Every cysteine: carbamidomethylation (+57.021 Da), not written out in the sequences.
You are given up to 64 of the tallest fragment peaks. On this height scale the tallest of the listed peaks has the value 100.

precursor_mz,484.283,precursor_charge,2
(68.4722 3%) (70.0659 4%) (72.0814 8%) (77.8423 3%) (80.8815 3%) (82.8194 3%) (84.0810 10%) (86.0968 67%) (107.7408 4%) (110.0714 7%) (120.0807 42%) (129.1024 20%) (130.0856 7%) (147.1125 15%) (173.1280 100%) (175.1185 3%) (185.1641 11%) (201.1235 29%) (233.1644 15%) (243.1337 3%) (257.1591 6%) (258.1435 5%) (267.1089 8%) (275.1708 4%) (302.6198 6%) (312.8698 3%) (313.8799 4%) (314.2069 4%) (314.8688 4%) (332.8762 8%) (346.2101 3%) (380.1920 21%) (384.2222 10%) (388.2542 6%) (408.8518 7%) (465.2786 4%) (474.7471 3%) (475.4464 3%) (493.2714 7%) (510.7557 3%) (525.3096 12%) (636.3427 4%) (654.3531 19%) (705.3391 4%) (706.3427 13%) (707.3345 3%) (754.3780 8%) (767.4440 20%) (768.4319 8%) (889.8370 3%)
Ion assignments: {"84.0810": "imm. K-NH3", "86.0968": "imm. L/I", "110.0714": "imm. H", "129.1024": "y1-H2O", "130.0856": "y1-NH3", "147.1125": "y1", "173.1280": "a2", "201.1235": "b2", "243.1337": "internal IE", "257.1591": "y2-H2O", "258.1435": "y2-NH3", "267.1089": "internal EH", "275.1708": "y2", "314.2069": "b3", "380.1920": "internal IEH", "384.2222": "y6^2", "388.2542": "y3", "525.3096": "y4", "636.3427": "y5-H2O", "654.3531": "y5", "767.4440": "y6"}
Best candidate: SLIEHIQK
ID confidence: almost certain
Modifications: none
Chemical formula: C43H74N12O13
Calculated mass: 966.5498 Da
Matched intensity: 66%
Source protein: Ribosomal protein L19 (ASPBRDRAFT_343792, A0A1L9U7C4)
Residues: 137-144
Measured neutral mass: 966.551 Da
Stretches of unproven order: S1-L2

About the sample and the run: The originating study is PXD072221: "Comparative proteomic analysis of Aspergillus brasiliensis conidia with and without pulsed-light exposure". Organism: Aspergillus brasiliensis CBS 101740. Sample conditions: strain: CBS 101740; material: conidia; treatment: pulsed light; dose: 1.24 J/cm2. The digesting enzyme was trypsin. For these measurements the instrument was Q Exactive HF.